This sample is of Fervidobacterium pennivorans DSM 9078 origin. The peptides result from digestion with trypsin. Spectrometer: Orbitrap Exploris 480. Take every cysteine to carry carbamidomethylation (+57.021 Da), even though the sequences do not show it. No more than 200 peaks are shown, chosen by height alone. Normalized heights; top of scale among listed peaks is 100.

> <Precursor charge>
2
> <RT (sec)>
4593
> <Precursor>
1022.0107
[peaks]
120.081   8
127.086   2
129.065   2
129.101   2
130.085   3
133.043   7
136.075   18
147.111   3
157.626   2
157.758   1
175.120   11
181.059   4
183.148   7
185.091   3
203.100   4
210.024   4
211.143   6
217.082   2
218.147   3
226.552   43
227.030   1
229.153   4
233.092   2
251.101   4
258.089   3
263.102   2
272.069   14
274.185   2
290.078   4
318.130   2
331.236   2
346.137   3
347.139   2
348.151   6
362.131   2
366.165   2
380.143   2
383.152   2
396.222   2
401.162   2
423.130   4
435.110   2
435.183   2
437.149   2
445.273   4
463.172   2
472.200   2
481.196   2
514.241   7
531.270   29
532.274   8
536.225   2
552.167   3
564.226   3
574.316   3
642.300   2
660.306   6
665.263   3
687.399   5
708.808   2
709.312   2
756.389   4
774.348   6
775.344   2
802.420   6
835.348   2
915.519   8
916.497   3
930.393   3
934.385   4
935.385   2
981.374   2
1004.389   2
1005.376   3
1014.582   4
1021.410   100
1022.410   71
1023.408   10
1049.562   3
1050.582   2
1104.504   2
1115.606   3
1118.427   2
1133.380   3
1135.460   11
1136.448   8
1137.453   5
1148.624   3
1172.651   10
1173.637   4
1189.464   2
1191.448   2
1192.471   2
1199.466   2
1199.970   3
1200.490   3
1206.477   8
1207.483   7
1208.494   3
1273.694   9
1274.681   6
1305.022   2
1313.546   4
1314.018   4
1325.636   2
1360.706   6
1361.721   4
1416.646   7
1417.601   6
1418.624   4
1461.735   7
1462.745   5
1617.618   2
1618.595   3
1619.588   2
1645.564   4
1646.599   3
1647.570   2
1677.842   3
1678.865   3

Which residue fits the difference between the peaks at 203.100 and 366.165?
Taking the difference yields 163.065, in agreement with tyrosine (Y), residue mass 163.063.

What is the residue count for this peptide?
A total of 19 residues.

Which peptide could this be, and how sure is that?
- TTYSETSTGTVIDLENIAK - confident, 99%

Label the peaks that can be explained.
129.101: y1-H2O+, 130.085: y1-NH3+, 136.075: imm. Y, 147.111: y1+, 185.091: b2-H2O+, 203.100: b2+, 218.147: y2+, 318.130: SET internal, 331.236: y3+, 348.151: b3-H2O+, 362.131: YSE-H2O internal, 366.165: b3+, 380.143: YSE internal, 435.183: b4-H2O+, 445.273: y4+, 472.200: DLEN internal, 564.226: b5-H2O+, 574.316: y5+, 665.263: b6-H2O+, 687.399: y6+, 802.420: y7+, 915.519: y8+, 1014.582: y9+, 1115.606: y10+, 1172.651: y11+, 1273.694: y12+, 1360.706: y13+, 1361.721: y13+ M+1, 1677.842: y16+

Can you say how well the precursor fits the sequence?
Taking 1022.0100 as the calculated m/z, the error equals +0.6 ppm.